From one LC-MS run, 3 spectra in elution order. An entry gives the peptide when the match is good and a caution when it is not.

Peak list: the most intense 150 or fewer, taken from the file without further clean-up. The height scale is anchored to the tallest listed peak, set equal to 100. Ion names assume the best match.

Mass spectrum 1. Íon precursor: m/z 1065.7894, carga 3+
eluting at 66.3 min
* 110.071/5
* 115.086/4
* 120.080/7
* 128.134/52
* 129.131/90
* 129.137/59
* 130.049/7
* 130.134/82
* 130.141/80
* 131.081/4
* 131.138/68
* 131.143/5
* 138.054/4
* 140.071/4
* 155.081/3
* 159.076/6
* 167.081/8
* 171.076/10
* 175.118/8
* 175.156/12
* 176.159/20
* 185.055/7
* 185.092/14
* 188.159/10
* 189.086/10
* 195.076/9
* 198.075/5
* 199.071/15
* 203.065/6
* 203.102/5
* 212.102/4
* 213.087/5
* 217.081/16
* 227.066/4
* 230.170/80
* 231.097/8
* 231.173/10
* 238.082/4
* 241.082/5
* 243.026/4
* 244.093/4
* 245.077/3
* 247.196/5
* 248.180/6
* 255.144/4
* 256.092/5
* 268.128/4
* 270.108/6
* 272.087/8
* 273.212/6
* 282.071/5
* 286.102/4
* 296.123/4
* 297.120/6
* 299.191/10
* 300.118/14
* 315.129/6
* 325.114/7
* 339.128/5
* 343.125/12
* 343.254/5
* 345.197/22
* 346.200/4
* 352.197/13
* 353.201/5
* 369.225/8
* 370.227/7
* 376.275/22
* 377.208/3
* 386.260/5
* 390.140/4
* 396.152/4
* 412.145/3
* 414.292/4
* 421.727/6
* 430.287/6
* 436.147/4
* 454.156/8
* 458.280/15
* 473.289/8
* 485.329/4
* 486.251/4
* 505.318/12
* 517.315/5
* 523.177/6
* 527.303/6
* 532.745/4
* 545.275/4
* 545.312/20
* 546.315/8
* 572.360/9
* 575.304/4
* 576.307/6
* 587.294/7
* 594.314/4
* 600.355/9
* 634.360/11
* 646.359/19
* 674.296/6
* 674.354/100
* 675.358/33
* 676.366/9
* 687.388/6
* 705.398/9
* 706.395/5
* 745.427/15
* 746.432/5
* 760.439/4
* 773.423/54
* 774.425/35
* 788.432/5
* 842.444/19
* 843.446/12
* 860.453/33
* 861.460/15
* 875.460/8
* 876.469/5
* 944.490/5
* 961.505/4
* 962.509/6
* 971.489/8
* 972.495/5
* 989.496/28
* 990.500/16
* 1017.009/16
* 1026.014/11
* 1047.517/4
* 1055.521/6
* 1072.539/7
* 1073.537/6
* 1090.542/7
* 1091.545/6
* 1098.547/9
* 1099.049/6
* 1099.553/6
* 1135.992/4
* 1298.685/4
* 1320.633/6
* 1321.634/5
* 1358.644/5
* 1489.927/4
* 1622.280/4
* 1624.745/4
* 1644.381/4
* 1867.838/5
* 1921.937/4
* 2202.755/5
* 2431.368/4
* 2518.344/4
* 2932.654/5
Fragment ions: no ion series assigned
Call: none found
Neutral mass: 3194.346 Da

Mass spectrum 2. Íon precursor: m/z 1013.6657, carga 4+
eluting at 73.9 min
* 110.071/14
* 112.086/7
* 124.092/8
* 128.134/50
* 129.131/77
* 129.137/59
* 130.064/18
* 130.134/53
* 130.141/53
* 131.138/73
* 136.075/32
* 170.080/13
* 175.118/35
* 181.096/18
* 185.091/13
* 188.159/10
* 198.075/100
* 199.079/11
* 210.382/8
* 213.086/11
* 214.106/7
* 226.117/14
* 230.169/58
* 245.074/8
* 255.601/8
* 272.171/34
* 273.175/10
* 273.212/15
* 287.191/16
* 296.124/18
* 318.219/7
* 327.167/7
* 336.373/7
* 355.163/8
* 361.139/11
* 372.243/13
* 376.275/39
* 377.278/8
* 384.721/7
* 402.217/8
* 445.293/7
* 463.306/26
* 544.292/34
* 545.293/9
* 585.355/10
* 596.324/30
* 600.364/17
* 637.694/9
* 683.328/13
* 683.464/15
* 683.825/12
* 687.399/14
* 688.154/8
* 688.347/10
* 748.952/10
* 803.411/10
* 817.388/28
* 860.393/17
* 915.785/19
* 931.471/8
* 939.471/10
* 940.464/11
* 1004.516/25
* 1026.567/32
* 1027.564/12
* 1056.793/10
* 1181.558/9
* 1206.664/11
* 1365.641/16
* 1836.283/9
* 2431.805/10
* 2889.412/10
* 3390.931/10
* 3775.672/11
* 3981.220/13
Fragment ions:
376.275,y(1)
463.306,y(2)
600.364,y(3)
687.399,y(4)
327.167,y(6) 3+
1181.558,y(8)
1365.641,y(10)
683.328,y(10) 2+
372.243,b(2)
544.292,b(4)
688.347,b(6)
817.388,b(7)
445.293,y(2)-H2O
273.212,a(1)
110.071,imm. H
136.075,imm. Y
230.169,tag ion
128.134,reporter
129.131,reporter
129.137,reporter
130.134,reporter
130.141,reporter
131.138,reporter
377.278,y(1) isotope
545.293,b(4) isotope
683.825,y(10) 2+ isotope
Call: (tmt)-AAGDSGEDS(ph)DDS(ph)DYENLIDPTEPSN(deam)SEYSHSK(tmt) with an M+1 precursor - 90%
Modified residues: a TMT 6/10/11-plex tag on the N-terminus, phosphorylation on S9, phosphorylation on S12, deamidation on N25 and a TMT 6/10/11-plex tag on K32
Species: Homo sapiens
Neutral mass: 4050.634 Da (M+1 peak)
Residues whose order the peaks leave open: A1-A2, G3-D4, S5-G6, D8-E22, P23-S24, N25-S26, E27-Y28

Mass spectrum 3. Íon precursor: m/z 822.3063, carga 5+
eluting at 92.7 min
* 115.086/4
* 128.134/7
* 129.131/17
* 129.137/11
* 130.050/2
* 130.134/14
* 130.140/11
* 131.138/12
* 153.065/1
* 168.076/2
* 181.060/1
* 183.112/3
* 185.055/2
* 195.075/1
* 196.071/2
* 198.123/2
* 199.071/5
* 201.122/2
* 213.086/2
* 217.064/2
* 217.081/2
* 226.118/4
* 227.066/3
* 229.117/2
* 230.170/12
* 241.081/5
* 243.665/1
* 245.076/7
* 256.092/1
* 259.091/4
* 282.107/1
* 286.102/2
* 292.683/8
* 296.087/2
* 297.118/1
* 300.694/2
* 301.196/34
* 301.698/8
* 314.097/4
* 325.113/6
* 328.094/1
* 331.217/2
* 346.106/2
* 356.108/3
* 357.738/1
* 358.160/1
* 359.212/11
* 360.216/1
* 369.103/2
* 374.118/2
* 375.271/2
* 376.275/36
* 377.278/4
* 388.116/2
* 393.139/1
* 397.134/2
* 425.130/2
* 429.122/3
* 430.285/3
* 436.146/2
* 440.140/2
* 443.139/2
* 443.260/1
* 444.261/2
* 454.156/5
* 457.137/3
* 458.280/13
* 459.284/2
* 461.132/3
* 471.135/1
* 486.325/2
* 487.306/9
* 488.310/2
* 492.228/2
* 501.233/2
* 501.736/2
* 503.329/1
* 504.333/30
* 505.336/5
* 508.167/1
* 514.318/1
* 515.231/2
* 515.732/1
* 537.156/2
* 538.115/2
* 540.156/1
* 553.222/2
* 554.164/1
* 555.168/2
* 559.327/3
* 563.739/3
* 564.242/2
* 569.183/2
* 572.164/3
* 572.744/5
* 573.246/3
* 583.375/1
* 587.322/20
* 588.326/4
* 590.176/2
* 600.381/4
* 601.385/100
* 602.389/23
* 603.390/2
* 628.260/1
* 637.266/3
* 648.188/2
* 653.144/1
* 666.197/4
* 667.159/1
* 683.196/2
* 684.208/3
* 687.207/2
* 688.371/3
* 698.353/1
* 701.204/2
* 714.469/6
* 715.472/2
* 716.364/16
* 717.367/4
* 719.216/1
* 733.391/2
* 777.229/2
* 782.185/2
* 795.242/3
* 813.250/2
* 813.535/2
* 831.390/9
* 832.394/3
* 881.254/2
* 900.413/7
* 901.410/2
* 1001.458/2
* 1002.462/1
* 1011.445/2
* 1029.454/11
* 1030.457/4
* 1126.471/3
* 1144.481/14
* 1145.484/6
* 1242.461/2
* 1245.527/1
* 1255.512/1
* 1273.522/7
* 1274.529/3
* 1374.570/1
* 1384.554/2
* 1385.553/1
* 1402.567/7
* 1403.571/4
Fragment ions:
376.275,y(1)
504.333,y(2)
601.385,y(3)
301.196,y(3) 2+
714.469,y(4)
357.738,y(4) 2+
813.535,y(5)
359.212,b(1)
458.280,b(2)
587.322,b(3)
716.364,b(4)
831.390,b(5)
1242.461,b(8)
486.325,y(2)-H2O
487.306,y(2)-NH3
583.375,y(3)-H2O
292.683,y(3)-NH3 2+
698.353,b(4)-H2O
900.413,b(6)-H3PO4
1029.454,b(7)-H3PO4
1144.481,b(8)-H3PO4
1273.522,b(9)-H3PO4
1402.567,b(10)-H3PO4
331.217,a(1)
430.285,a(2)
559.327,a(3)
688.371,a(4)
198.123,PQ-CO internal
201.122,VE-CO internal
217.081,ED-CO internal
226.118,PQ internal
227.066,ED-H2O internal
229.117,VE internal
241.081,EE-H2O internal
245.076,ED internal
259.091,EE internal
356.108,EED-H2O internal
358.160,VEE internal
374.118,EED internal
230.170,tag ion
128.134,reporter
129.131,reporter
129.137,reporter
130.134,reporter
130.140,reporter
131.138,reporter
301.698,y(3) 2+ isotope
360.216,b(1) isotope
377.278,y(1) isotope
459.284,b(2) isotope
488.310,y(2)-NH3 isotope
505.336,y(2) isotope
588.326,b(3) isotope
602.389,y(3) isotope
603.390,y(3) 2nd isotope
715.472,y(4) isotope
717.367,b(4) isotope
832.394,b(5) isotope
901.410,b(6)-H3PO4 isotope
1030.457,b(7)-H3PO4 isotope
1145.484,b(8)-H3PO4 isotope
1274.529,b(9)-H3PO4 isotope
1403.571,b(10)-H3PO4 isotope
Call: (tmt)-EVEEDS(ph)EDEEM(ox)S(ph)EDEEDDS(ph)S(ph)GEEVVIPQK(tmt) - 98%
Modified residues: a TMT 6/10/11-plex tag on the N-terminus, phosphorylation on S6, oxidation on M11, phosphorylation on S12, phosphorylation on S19, phosphorylation on S20 and a TMT 6/10/11-plex tag on K29
Species: Homo sapiens
Neutral mass: 4106.495 Da
Residues whose order the peaks leave open: S6-D8, E9-V24

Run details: The sample analysed here came from Homo sapiens. Sample details: strain: KKU-100; material: biliary tract cancer cells; extract: IMAC phosphopeptide enrichment. Proteins were digested with trypsin. What were the spectra measured on? Q Exactive.